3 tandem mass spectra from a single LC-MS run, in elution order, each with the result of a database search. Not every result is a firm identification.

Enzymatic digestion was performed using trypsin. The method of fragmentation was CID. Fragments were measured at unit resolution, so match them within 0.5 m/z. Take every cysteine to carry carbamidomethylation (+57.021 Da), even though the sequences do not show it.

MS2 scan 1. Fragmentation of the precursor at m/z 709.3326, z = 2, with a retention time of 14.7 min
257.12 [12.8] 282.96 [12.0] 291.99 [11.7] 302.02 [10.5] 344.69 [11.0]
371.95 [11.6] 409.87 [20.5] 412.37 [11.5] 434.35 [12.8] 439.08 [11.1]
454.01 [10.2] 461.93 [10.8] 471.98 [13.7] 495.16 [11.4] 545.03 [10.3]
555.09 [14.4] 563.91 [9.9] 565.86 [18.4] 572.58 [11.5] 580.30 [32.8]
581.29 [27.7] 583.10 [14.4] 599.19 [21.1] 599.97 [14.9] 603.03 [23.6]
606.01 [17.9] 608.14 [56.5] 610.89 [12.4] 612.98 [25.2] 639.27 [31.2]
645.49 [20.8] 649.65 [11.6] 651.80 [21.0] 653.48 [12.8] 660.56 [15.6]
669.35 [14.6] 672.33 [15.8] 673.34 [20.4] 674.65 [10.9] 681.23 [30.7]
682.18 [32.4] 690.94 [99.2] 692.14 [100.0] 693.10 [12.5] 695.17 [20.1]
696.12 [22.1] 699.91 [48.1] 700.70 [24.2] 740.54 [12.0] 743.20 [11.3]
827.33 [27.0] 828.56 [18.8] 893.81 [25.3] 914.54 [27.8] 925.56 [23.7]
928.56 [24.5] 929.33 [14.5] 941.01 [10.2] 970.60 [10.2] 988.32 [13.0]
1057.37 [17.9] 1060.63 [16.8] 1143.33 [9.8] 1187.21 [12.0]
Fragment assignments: 608.14 is y11 2+, 699.91 is p-H2O 2+, 639.27 is y5, 827.33 is y7, 928.56 is y8, 1057.37 is y9, 257.12 is y2-H2O, 740.54 is y6, 412.37 is y3, 1143.33 is b11
Suggested sequence: SDGTETSTNLHQK 98%
Calculated mass: 1416.6481 Da; Matched intensity: 19%; Observed mass: 1416.651 Da

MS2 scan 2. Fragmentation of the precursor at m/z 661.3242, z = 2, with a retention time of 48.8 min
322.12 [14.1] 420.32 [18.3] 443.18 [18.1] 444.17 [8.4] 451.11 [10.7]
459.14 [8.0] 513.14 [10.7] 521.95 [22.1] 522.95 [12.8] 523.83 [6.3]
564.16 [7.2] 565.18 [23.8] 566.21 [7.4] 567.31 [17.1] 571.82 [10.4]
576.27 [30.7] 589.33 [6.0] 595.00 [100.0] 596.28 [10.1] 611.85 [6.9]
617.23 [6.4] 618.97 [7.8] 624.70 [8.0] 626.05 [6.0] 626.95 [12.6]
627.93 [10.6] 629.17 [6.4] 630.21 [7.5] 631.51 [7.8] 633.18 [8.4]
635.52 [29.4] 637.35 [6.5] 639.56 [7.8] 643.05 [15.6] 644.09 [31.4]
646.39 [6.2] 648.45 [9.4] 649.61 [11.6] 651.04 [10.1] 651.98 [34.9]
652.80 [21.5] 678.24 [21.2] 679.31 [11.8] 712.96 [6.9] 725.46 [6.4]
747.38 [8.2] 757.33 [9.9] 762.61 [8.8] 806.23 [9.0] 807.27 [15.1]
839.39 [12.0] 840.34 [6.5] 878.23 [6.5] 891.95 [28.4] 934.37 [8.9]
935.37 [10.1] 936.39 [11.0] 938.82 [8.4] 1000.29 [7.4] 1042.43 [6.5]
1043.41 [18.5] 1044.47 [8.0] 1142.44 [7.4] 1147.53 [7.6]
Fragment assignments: -
Suggested sequence: no confident match
Observed mass: 1320.634 Da

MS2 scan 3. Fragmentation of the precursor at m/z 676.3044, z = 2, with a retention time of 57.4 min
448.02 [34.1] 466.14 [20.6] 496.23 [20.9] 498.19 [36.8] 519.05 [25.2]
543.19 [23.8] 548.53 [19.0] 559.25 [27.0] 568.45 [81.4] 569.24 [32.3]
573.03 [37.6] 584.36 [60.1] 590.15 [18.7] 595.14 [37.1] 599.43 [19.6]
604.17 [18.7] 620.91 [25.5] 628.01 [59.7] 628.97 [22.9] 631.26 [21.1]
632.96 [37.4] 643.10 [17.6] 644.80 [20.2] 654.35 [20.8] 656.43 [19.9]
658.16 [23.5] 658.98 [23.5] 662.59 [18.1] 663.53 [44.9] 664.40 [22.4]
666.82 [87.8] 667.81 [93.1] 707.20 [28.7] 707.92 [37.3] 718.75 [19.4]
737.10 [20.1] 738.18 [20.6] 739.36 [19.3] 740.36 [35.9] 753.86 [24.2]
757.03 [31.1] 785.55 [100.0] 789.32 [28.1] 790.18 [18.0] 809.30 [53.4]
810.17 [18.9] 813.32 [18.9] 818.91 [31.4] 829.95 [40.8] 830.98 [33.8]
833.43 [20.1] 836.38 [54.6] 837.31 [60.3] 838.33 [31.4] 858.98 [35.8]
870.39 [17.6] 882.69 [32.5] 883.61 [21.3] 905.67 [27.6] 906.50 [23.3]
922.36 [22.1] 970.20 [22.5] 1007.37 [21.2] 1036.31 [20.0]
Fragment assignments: -
Suggested sequence: unassigned
Observed mass: 1350.594 Da